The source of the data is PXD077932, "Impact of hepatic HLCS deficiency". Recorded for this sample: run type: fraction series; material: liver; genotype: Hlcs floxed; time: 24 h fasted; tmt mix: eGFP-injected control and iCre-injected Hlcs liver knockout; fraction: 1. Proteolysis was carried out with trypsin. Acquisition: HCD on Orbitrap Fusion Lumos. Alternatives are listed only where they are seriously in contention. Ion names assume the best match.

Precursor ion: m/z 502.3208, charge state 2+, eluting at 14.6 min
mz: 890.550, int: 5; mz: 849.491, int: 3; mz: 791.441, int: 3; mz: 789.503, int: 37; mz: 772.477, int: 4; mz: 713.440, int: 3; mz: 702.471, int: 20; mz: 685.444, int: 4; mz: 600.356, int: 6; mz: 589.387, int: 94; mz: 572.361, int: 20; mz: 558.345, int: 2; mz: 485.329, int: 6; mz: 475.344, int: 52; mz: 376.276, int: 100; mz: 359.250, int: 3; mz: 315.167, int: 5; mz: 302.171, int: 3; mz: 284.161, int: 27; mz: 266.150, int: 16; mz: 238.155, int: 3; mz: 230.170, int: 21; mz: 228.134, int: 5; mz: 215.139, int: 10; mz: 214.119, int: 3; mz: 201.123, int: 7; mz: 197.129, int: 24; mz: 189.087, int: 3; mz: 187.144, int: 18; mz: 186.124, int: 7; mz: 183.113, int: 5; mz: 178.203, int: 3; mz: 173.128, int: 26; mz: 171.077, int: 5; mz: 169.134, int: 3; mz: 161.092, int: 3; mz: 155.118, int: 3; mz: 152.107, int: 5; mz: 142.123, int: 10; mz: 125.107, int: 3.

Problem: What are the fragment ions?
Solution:
mz,ion
376.276,y1 +K(+229.16)
475.344,y2 +V
589.387,y3 +N
702.471,y4 +L
789.503,y5 +S
890.550,y6 +T
215.139,b2 +LT
302.171,b3 +S
359.250,y1-NH3
572.361,y3-NH3
685.444,y4-NH3
772.477,y5-NH3
197.129,b2-H2O
284.161,b3-H2O
187.144,a2
161.092,internal-TS-CO
171.077,internal-TS-H2O
173.128,internal-SL-CO
183.113,internal-SL-H2O
186.124,internal-NV-CO
189.087,internal-TS
201.123,internal-SL
214.119,internal-NV
228.134,internal-LN
315.167,internal-SLN
230.170,cleaved tag

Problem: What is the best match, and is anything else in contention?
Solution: LTSLNVK(+229.16)
Probability: 0.99
Other candidates: none found